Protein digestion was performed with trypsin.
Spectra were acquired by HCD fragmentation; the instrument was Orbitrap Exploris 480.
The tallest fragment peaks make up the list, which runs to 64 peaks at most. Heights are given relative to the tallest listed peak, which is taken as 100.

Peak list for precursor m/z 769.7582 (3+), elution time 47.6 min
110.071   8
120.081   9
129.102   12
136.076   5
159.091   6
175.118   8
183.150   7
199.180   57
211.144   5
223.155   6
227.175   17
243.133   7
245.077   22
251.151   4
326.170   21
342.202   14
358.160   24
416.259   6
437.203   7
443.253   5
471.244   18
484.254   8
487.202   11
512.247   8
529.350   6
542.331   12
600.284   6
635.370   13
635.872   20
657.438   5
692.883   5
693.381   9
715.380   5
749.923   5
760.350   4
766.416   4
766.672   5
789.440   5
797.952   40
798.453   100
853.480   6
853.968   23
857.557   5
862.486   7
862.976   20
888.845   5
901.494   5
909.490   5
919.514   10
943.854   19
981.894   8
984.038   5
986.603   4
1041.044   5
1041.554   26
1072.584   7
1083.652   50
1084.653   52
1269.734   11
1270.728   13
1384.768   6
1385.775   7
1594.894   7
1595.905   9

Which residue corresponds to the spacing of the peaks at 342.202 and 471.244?
The gap comes to 129.042. The residue that fits is glutamate (E), residue mass 129.043.

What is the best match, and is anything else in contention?
LIDELEPLDWPESIKLLQR
Reliability: firm

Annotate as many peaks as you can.
159.091 [imm W], 175.118 [y1], 199.180 [a2], 227.175 [b2], 326.170 [PLD internal], 342.202 [b3], 358.160 [IDE internal], 416.259 [y3], 443.253 [a4], 471.244 [b4], 487.202 [DELE internal], 512.247 [PLDW internal], 529.350 [y4], 542.331 [y9++], 635.370 [y10++], 635.872 [y10++ iso1], 657.438 [y5], 692.883 [y11++], 789.440 [y13-NH3++], 797.952 [y13++], 853.480 [y14-H2O++], 853.968 [y14-NH3++], 857.557 [y7], 862.486 [y14++], 986.603 [y8], 1041.044 [y17++], 1083.652 [y9], 1084.653 [y9 iso1], 1269.734 [y10], 1270.728 [y10 iso1], 1384.768 [y11], 1385.775 [y11 iso1], 1594.894 [y13], 1595.905 [y13 iso1]

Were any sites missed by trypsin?
Yes, 1; the enzyme did not cut after K15.